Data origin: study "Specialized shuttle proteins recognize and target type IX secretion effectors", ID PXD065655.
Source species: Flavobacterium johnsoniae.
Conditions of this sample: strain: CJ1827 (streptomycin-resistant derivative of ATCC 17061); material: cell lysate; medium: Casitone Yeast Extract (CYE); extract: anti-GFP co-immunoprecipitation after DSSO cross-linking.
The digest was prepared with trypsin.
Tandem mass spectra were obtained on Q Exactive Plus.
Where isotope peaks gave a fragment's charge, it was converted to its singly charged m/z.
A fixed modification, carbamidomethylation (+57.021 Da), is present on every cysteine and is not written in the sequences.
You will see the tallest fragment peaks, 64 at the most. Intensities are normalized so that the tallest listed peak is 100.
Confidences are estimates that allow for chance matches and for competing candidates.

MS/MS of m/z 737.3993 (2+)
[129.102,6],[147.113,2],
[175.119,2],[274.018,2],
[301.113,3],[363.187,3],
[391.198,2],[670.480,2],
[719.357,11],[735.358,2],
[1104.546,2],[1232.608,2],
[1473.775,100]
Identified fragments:
y1-H2O	129.102
y1	147.113
y3	363.187
y10	1104.546
y11	1232.608
Call: KLQQQIESGVSEK
Conf.: very likely, 90%
Modified residues: none | Calculated monoisotopic mass: 1472.7835 Da | Intensity explained: 11% | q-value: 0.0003 | Protein's organism: Flavobacterium johnsoniae | Precursor neutral mass: 1472.784 Da